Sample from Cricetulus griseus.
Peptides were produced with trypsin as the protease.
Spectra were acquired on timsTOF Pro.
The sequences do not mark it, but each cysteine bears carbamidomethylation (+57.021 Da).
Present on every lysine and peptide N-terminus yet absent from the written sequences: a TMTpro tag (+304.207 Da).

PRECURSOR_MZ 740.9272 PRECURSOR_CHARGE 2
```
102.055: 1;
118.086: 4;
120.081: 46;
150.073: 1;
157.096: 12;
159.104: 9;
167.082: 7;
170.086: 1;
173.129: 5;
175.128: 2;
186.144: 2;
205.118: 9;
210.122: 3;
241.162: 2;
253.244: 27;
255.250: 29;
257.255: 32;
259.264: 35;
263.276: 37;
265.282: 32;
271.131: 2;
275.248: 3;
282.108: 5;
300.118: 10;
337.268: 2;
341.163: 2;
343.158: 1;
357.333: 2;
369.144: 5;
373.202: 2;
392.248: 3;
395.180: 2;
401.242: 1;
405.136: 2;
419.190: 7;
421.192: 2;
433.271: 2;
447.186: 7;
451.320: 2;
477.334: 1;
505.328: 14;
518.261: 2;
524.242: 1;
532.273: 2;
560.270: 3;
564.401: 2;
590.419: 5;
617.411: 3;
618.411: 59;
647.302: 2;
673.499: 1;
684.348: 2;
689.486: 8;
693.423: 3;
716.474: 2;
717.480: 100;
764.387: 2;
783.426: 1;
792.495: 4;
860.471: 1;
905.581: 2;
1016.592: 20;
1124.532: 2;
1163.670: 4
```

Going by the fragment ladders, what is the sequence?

The precursor is at m/z 740.9272, its charge is 2+, and its neutral mass is 1479.840 Da.

y series (read from the C-terminus; start 19.018, water plus a proton):
y1 118.086: +99.068 = V
y2 205.118: +87.032 = S
y? 764.387: +559.269 = an unassigned stretch
Spacing between the final y ion and MH+: 716.46 = an unassigned stretch

Reading from the N-terminal end, the b series starts at a proton (1.007):
b1 392.248: +391.241 = S with the terminal +304.21
b2 505.328: +113.080 = L/I
b3 618.411: +113.083 = L/I
b4 717.480: +99.069 = V
b? 1016.592: +299.112 = an unassigned stretch
b? 1163.670: +147.078 = F
Step from the final b ion to the whole peptide (MH+ - H2O): 299.17 = a gap that may be L/I + W (this step gives no order)

Across the two ladders, b 1163.670 to the complement of y 205.118: 113.07 = L/I

Together the steps give SLLV[gap 299.112]FLSV, with each open stretch written as its mass. Read L as L or I.

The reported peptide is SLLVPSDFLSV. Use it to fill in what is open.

PSD weighs 299.112, for the gap of 299.112.
Whole peptide: calculated 1479.851 Da, measured 1479.840.

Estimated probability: 0.99
Ion assignments:
- y1, 118.086
- y2, 205.118
- y7, 764.387
- b1, 392.248
- b2, 505.328
- b3, 618.411
- b4, 717.480
- b7, 1016.592
- b8, 1163.670
- a2, 477.334
- a3, 590.419
- a4, 689.486
- internal PSD-18, 282.108
- internal PSD, 300.118
- internal PSDF, 447.186
- internal PSDFL, 560.270
- internal PSDFLS, 647.302
- immonium F, 120.081